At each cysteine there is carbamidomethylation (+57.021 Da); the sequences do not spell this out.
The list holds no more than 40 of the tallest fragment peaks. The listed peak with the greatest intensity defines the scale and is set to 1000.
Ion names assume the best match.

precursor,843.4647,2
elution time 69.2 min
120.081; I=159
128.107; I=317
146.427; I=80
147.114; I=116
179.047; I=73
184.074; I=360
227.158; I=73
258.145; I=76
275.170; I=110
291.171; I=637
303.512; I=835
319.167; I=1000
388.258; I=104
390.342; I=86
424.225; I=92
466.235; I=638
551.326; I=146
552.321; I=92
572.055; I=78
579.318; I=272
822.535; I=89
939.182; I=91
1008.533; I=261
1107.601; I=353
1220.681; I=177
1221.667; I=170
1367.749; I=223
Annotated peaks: 147.114 = y(1); 275.170 = y(2); 388.258 = y(3); 551.326 = y(4); 1008.533 = y(8); 1107.601 = y(9); 1220.681 = y(10); 1367.749 = y(11); 319.167 = b(2); 466.235 = b(3); 579.318 = b(4); 258.145 = y(2)-NH3; 128.107 = a(1); 291.171 = a(2); 424.225 = int. YFL; 120.081 = imm. F
Leading candidate: [+42.0106]-LYFLVNTLEYLQK (confidence 85%)
Formula: C82H124N16O22
Calculated mass: 1684.9076 Da
Precursor error: +4.3 ppm
Matched intensity: 70%
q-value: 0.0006
From protein: DegV family protein (KB449_15595, A0ABT6TJH9)
Neutral mass: 1684.915 Da
Order taken from the database: L1-Y2, N6-E9

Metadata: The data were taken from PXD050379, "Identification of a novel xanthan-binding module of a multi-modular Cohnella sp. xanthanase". The sample was taken from Cohnella sp. Recorded for this sample: strain: 56 VKM B-36720; genome: JAZDQE000000000; material: culture supernatant (secretome); extract: in-gel tryptic digest. Proteins were digested with trypsin. Acquired on Q Exactive HF with HCD.